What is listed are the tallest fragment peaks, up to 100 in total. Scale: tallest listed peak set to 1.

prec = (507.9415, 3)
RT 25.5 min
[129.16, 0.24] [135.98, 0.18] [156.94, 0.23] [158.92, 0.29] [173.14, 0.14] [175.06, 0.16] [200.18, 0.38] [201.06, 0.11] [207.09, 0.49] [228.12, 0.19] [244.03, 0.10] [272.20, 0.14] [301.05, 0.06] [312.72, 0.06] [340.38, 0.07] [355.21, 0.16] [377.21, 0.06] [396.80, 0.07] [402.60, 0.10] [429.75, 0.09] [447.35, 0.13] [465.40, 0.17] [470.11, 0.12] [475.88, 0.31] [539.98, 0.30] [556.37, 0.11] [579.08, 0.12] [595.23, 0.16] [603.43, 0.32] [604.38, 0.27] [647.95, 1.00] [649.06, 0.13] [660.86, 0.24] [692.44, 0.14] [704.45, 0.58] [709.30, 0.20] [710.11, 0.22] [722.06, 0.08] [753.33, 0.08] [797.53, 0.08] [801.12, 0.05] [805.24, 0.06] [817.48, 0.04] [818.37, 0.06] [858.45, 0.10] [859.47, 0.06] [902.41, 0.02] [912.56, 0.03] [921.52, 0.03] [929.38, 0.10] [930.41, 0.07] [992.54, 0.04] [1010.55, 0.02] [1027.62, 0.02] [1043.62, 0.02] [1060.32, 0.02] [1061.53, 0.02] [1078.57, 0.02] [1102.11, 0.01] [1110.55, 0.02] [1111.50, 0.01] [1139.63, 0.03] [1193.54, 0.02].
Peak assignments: y(1)+ +R 175.06; y(6)+ 709.30; y(6)++ 355.21; y(8)++ +AL 447.35; y(9)++ +G 475.88; y(10)+ +Q 1078.57; y(10)++ 539.98; y(12)++ +SE 647.95; y(13)++ +L 704.45; y(13)+++ 470.11; b(2)+ +NL 228.12; y(1)-H2O+ 156.94; y(2)-H2O+ 244.03; a(2)+ 200.18; y(5)-NH3+ or y(11)-H2O++ 595.23
Best hit: NLSEQGALPPRPSR
Certainty: near certain, 99%
Modified residues: none
Formula: C64H108N22O21
Precursor error: -2.1 ppm
Explained intensity: 45%
Cleavages seen: 7 of 13
Source protein: Cullin-9 (Cul9, Q80TT8)
Location: 322-335
Precursor neutral mass: 1520.803 Da
Residues whose order the peaks leave open: S3-E4, A7-L8, P9-S13

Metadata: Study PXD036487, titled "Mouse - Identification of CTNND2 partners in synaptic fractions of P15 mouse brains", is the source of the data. Sample organism: Mus musculus. Sample conditions: strain: Swiss; material: brain synaptic membrane fraction; time: postnatal day 15. The enzyme used for digestion was trypsin. MS2 spectra: HCD, acquired on Orbitrap Fusion. The fragment scans are low resolution (about ±0.5 m/z).